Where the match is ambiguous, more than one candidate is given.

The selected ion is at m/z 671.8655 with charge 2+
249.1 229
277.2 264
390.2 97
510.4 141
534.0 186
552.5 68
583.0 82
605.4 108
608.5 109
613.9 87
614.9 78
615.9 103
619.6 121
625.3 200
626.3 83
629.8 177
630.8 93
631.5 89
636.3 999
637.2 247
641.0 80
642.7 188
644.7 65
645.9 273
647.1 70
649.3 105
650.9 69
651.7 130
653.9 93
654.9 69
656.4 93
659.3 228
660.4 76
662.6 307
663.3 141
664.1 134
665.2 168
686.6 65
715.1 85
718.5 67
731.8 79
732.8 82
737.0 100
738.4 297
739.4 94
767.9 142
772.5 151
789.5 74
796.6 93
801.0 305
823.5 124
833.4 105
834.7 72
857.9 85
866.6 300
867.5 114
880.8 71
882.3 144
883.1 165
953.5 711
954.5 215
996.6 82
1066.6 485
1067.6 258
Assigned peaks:
249.1,a2
277.2,b2
390.2,b3
510.4,y4
534.0,y9++
605.4,b5
625.3,y5
626.3,y5 iso1
662.6,precursor-H2O++
718.5,b6
738.4,y6
739.4,y6 iso1
833.4,b7
866.6,y7
867.5,y7 iso1
953.5,y8
954.5,y8 iso1
996.6,b8
1066.6,y9
1067.6,y9 iso1
ID: LYISQIDYTVK
Reliability: very strong
Formula: C63H99N13O19 | Calculated monoisotopic mass: 1341.7180 Da | Backbone bonds with an ion: 7 of 10 | Residues whose order the peaks leave open: L1-Y2, T9-K11

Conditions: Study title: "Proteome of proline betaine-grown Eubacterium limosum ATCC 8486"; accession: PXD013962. The sample comes from Eubacterium limosum. Conditions of this sample: strain: ATCC 8486; material: cells; medium: defined medium with 50 mM proline betaine; treatment: growth substrate proline betaine. Protease: trypsin. Spectrometer: Orbitrap Fusion. Fragment m/z values are accurate only to about 0.5.